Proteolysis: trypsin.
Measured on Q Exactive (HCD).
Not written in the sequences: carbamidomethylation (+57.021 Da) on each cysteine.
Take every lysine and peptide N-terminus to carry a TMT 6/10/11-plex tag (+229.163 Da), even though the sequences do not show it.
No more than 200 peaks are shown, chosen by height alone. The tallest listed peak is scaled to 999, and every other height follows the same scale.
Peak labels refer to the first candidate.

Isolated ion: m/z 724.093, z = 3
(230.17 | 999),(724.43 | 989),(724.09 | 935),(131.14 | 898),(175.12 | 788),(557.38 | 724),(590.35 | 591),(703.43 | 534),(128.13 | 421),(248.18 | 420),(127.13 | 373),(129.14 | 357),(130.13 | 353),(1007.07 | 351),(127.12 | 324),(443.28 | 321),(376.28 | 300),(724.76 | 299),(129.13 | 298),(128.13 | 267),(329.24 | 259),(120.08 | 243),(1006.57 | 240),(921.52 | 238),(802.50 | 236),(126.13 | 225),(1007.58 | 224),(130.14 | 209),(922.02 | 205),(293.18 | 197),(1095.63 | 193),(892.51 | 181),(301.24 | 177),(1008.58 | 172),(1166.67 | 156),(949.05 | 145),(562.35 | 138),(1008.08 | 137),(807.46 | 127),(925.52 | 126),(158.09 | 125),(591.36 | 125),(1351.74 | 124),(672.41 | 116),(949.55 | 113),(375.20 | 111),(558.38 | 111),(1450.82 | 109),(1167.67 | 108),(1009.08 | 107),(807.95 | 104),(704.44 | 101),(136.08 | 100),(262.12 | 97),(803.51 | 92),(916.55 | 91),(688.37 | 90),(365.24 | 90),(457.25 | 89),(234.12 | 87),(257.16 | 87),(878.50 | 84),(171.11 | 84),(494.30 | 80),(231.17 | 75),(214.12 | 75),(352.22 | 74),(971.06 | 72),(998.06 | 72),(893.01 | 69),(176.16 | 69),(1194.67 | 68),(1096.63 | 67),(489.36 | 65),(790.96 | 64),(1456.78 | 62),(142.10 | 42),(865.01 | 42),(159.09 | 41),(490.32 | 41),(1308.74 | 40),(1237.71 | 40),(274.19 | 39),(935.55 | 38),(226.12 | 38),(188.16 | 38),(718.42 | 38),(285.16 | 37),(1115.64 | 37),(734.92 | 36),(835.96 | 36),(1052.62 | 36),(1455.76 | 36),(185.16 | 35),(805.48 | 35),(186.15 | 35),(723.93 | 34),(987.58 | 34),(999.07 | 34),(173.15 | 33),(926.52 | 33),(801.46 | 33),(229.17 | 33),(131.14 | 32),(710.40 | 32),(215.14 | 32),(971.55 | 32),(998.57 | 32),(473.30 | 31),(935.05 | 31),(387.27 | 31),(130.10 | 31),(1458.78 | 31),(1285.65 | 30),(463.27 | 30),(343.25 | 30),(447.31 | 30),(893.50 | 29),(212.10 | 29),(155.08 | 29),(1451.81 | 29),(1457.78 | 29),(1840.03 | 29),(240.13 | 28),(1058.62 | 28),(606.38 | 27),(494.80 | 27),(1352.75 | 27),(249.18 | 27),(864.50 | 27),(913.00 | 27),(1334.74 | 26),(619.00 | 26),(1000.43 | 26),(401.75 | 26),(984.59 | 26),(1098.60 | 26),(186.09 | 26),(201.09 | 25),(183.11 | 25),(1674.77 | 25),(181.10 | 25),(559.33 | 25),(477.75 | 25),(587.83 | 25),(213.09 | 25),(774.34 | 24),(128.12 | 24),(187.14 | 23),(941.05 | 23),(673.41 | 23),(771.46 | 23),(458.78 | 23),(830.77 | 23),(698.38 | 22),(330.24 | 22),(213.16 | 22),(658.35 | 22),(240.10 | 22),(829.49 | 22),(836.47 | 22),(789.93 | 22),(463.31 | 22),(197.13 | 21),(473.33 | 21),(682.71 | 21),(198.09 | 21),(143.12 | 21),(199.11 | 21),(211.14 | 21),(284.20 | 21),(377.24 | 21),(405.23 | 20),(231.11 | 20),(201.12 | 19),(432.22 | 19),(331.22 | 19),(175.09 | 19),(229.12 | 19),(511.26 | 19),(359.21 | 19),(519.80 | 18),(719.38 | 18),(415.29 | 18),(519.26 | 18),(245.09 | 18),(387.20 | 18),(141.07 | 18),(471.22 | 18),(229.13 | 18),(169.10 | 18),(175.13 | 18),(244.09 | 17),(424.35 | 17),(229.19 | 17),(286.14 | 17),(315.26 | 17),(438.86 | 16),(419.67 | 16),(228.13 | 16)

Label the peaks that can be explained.
120.08 (immonium F); 126.13 (reporter); 127.12 (reporter); 127.13 (reporter); 128.12 (reporter); 128.13 (reporter); 128.13 (reporter); 129.13 (reporter); 129.14 (reporter); 130.13 (reporter); 130.14 (reporter); 131.14 (reporter); 131.14 (reporter); 143.12 (internal-GI-CO); 158.09 (y1-NH3); 171.11 (internal-GI); 175.12 (y1); 185.16 (internal-LV-CO); 186.09 (internal-NA); 213.16 (internal-LV); 214.12 (internal-VN); 228.13 (internal-IN); 230.17 (whole tag); 231.17 (whole tag isotope); 234.12 (internal-NF-CO); 257.16 (y2-NH3); 262.12 (internal-NF); 274.19 (y2); 284.20 (internal-GLL); 285.16 (internal-VNA); 286.14 (internal-DGL); 301.24 (a1); 329.24 (b1); 330.24 (b1 isotope); 375.20 (internal-NFL); 387.27 (y3); 415.29 (a2); 443.28 (b2); 463.27 (y8-NH3++); 519.80 (y9-NH3++); 557.38 (y5); 558.38 (y5 isotope); 562.35 (a3); 590.35 (b3); 591.36 (b3 isotope); 672.41 (y6); 673.41 (y6 isotope); 703.43 (b4); 704.44 (b4 isotope); 718.42 (prec-NH3+++); 724.09 (prec+++); 724.43 (prec+++ isotope); 724.76 (prec+++ 2nd isotope); 790.96 (y15++); 802.50 (b5); 803.51 (b5 isotope); 807.46 (b13++); 807.95 (b13++ isotope); 835.96 (b14++); 864.50 (y16++); 865.01 (y16++ isotope); 892.51 (b15++); 893.01 (b15++ isotope); 893.50 (b15++ 2nd isotope); 913.00 (y17-NH3++); 916.55 (b6); 921.52 (y17++); 922.02 (y17++ isotope); 925.52 (y8-NH3); 926.52 (y8-NH3 isotope); 949.05 (b16++); 949.55 (b16++ isotope); 987.58 (b7); 1058.62 (b8); 1095.63 (y10-NH3); 1096.63 (y10-NH3 isotope); 1115.64 (b9); 1166.67 (y11-NH3); 1167.67 (y11-NH3 isotope); 1237.71 (y12-NH3); 1351.74 (y13-NH3); 1352.75 (y13-NH3 isotope); 1450.82 (y14-NH3); 1451.81 (y14-NH3 isotope)

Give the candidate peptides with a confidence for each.
VNFLVNAAGINRDGLLVR, 99%